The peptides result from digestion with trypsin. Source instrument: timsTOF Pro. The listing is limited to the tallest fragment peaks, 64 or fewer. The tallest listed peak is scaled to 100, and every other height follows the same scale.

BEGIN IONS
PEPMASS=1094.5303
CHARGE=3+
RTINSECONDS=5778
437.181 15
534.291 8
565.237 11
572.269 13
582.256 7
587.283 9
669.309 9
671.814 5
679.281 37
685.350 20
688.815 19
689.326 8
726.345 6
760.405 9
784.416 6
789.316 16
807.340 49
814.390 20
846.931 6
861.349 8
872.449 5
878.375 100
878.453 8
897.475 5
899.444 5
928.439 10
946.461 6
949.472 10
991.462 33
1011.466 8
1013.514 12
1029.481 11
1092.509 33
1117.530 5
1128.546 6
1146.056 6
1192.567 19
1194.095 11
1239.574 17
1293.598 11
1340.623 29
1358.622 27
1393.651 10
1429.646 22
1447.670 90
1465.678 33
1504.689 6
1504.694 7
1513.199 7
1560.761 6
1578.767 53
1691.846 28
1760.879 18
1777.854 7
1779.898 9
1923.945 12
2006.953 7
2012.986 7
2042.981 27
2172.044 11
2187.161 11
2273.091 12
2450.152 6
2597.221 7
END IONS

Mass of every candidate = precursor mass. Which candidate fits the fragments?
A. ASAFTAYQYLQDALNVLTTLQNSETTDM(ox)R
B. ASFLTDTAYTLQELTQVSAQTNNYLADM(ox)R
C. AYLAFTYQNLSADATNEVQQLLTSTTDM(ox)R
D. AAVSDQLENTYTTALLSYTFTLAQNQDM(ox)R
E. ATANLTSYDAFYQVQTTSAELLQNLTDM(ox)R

(D)
For the b and y ions, the match counts are 1 for A, 1 for B, 2 for C, 20 for D and 1 for E.

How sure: almost certain, 99%
Fragment matches:
437.181: y3
565.237: y4
572.269: b6
679.281: y5
685.350: b7
807.340: y6
814.390: b8
861.349: y7-NH3
878.375: y7
928.439: b9
991.462: y8
1011.466: b10-H2O
1029.481: b10
1092.509: y9
1239.574: y10
1293.598: b12
1340.623: y11
1447.670: b14-H2O
1465.678: b14
1560.761: b15-H2O
1578.767: b15
1691.846: b16
1760.879: b17-H2O
1923.945: b18-H2O
2042.981: b19
2172.044: b20-H2O
2273.091: b21-H2O
2450.152: y21-H2O
2597.221: y22